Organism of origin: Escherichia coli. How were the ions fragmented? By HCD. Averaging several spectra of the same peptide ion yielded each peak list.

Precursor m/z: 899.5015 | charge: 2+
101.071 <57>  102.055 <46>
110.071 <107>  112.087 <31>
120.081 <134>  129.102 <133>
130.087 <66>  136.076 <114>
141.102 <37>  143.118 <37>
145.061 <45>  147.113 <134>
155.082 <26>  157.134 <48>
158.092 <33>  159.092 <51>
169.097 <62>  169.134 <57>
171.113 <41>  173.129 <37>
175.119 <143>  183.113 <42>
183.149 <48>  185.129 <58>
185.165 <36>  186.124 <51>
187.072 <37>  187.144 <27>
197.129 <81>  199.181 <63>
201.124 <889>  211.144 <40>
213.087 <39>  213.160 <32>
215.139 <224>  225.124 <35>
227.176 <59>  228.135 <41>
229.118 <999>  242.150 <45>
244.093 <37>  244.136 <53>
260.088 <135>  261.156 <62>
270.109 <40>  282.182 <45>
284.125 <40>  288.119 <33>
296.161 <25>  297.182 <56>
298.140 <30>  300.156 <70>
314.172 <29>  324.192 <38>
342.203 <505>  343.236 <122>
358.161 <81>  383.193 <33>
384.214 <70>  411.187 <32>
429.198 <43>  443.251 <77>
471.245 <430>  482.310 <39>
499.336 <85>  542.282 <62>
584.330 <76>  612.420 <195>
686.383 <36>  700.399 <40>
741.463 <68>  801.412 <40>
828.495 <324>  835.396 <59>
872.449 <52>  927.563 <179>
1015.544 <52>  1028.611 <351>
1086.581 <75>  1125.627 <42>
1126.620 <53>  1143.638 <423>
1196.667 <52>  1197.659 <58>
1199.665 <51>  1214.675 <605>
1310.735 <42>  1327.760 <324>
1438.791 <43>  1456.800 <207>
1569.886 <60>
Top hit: DILELADTVSELRPVK 0.99
Modifications: none | Elemental formula: C79H136N20O27 | Share of listed intensity explained: 72% | Bonds covered: 13 of 15 | Source protein: Corrinoid adenosyltransferase (btuR, P0A9H5) | Protein positions: 166-181
Fragment assignments:
147.11: y1
343.24: y3
499.34: y4
612.42: y5
741.46: y6
828.50: y7
927.56: y8
1028.61: y9
1143.64: y10
1214.68: y11
1327.76: y12
1456.80: y13
1569.89: y14
229.12: b2
342.20: b3
471.25: b4
584.33: b5
129.10: y1-H2O
130.09: y1-NH3
482.31: y4-NH3
1125.63: y10-H2O
1126.62: y10-NH3
1196.67: y11-H2O
1197.66: y11-NH3
1310.74: y12-NH3
324.19: b3-H2O
201.12: a2
443.25: a4
157.13: internal LA-CO
169.13: internal PV-CO
185.13: internal LA
187.07: internal AD
197.13: internal PV
199.18: internal IL-CO
227.18: internal IL
270.11: internal ADT-H2O
288.12: internal ADT
296.16: internal ELA-H2O
300.16: internal LAD
314.17: internal ELA
429.20: internal ELAD
102.06: immonium E
112.09: immonium R-NH3